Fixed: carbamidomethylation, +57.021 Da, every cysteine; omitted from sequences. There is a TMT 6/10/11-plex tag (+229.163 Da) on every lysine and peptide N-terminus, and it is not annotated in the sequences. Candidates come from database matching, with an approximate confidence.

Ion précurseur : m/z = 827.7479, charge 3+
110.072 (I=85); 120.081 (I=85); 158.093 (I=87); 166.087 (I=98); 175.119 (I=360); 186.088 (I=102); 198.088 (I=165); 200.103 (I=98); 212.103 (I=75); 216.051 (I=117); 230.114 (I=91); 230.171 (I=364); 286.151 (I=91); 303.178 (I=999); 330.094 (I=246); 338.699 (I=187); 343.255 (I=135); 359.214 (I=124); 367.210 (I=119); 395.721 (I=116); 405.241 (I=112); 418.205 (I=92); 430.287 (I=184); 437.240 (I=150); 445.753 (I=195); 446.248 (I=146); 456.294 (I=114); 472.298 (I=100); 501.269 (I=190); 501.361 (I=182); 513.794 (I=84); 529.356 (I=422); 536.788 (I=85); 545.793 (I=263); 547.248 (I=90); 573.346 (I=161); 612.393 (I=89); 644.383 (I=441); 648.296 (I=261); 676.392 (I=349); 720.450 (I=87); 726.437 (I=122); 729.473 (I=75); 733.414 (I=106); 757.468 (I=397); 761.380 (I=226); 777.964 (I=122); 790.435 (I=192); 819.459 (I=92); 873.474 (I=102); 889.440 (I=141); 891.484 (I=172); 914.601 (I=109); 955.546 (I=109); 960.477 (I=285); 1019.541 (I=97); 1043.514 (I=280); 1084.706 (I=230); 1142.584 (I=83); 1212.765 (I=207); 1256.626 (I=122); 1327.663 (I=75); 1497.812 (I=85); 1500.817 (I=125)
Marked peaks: 158.093 = y1-NH3 | 175.119 = y1 | 186.088 = int AN | 200.103 = int QA | 212.103 = int TQ-H2O | 230.114 = int TQ | 230.171 = tag ion | 286.151 = y2-NH3 | 303.178 = y2 | 343.255 = b1 | 418.205 = y3 | 430.287 = b2 | 501.361 = a3 | 529.356 = b3 | 547.248 = y4 | 612.393 = b4-CH4SO | 648.296 = y5 | 676.392 = b4 | 726.437 = b6-CH4SO | 733.414 = b5 | 761.380 = y6 | 790.435 = b6 | 873.474 = b7-H2O | 889.440 = y7 | 891.484 = b7 | 955.546 = b8-CH4SO | 960.477 = y8 | 1019.541 = b8 | 1043.514 = y9-CH4SO | 1142.584 = y10-CH4SO | 1256.626 = y11-CH4SO | 1327.663 = y12-CH4SO
Putative peptide: ISVM(+15.99)GGTQAANVM(+15.99)AQITEDQR [0.99]
Monoisotopic mass: 2480.2202 Da
Precursor error: +0.7 ppm
Intensity explained: 56%
Bond coverage: 16 of 20
Protein match: Probable methylcrotonoyl-CoA carboxylase beta chain, mitochondrial (Mccc2, Q9V9A7)
Measured neutral mass: 2480.222 Da
Residues whose order the peaks leave open: A9-M13

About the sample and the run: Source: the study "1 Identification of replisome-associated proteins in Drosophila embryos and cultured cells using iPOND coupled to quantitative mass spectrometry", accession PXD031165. Sample origin: Drosophila melanogaster. Experimental condition: extract: iPOND streptavidin pull-down of EdU-labelled nascent chromatin; multiplexed conditions: EdU pulse and thymidine chase replicates. Proteins were cut into peptides with trypsin. The peptide ions were fragmented by HCD.